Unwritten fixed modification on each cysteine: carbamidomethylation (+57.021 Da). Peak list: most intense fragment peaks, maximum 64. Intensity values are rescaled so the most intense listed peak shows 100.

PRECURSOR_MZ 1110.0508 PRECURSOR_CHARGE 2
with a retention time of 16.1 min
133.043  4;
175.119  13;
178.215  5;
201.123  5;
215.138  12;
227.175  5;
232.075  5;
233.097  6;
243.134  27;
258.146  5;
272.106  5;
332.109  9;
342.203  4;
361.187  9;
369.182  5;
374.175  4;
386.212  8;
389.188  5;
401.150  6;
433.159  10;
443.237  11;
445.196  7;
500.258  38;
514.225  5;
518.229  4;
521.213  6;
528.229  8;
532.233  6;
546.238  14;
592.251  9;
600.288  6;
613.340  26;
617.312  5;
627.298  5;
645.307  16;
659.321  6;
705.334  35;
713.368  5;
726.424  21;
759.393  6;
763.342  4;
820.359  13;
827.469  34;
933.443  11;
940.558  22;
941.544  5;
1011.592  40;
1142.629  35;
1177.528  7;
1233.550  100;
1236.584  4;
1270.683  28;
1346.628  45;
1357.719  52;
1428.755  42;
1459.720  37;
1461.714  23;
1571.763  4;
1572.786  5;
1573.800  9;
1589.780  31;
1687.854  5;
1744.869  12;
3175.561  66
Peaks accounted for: 175.119 (y1 +R), 386.212 (y3 +PN), 443.237 (y4 +G), 500.258 (y5 +G), 613.340 (y6 +L), 726.424 (y7 +L), 827.469 (y8 +T), 940.558 (y9 +L), 1011.592 (y10 +A), 1142.629 (y11 +M), 1270.683 (y12 +Q), 1357.719 (y13 +S), 1428.755 (y14 +A), 1687.854 (y16 +VC), 1744.869 (y17 +G), 243.134 (b2 +LE), 374.175 (b3 +M), 369.182 (y3-NH3), 1571.763 (y15-NH3), 514.225 (b5-H2O), 215.138 (a2), 227.175 (int LL), 232.075 (int CA), 233.097 (int MT), 258.146 (int TGV), 133.043 (immonium C(cam))
Sequence: LEMTGVCASQMALTLLGGPNR - 0.99
Chemical formula: C92H159N27O30S3 | Theoretical neutral mass: 2218.0908 Da | Backbone bonds with an ion: 17 of 20

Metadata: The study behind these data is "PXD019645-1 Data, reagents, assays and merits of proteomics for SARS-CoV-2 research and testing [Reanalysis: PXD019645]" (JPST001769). Enzyme: trypsin. The mass spectrometer used for acquisition was Orbitrap Fusion Lumos.